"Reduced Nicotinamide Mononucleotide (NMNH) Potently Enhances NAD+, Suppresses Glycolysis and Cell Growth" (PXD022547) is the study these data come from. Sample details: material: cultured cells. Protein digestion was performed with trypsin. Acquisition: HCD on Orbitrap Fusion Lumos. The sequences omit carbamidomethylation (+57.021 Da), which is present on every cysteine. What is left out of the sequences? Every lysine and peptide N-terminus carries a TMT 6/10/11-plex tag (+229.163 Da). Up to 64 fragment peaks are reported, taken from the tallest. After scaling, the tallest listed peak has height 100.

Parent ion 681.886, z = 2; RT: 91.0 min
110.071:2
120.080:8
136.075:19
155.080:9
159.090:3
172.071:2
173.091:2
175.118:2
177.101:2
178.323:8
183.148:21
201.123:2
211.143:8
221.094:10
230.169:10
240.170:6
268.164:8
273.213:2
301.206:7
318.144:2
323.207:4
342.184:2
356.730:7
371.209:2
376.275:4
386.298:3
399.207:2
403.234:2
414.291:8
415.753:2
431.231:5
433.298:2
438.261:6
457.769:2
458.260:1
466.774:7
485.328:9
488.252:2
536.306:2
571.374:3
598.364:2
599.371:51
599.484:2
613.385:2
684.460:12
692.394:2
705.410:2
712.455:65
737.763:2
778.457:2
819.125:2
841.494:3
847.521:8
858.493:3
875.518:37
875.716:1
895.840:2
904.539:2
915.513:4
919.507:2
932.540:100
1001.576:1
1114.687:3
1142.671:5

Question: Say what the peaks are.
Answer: 221.094 (y2 +MA), 431.231 (y4 +PL), 488.252 (y5 +G), 301.206 (b1 +A), 414.291 (b2 +I), 485.328 (b3 +A), 599.371 (b4 +N), 712.455 (b5 +L), 875.518 (b6 +Y), 932.540 (b7 +G), 1142.671 (b9 +PL), 858.493 (b6-NH3), 915.513 (b7-NH3), 273.213 (a1), 386.298 (a2), 571.374 (a4), 684.460 (a5), 847.521 (a6), 904.539 (a7), 1114.687 (a9), 155.080 (int GP), 183.148 (int PL-CO), 211.143 (int PL), 268.164 (int GPL), 318.144 (int YGP), 342.184 (int PLM), 399.207 (int GPLM), 136.075 (immonium Y), 230.169 (whole tag)

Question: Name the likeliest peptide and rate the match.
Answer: AIANLYGPLMA
Probability correct: 0.99

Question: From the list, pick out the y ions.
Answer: y2, y4 and y5.

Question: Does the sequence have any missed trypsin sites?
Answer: No.

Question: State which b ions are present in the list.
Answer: b1, b2, b3, b4, b5, b6, b7 and b9.

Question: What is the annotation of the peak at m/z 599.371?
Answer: Assignment for m/z 599.371: b4, i.e. the first 4 residues (AIAN), charge 1+.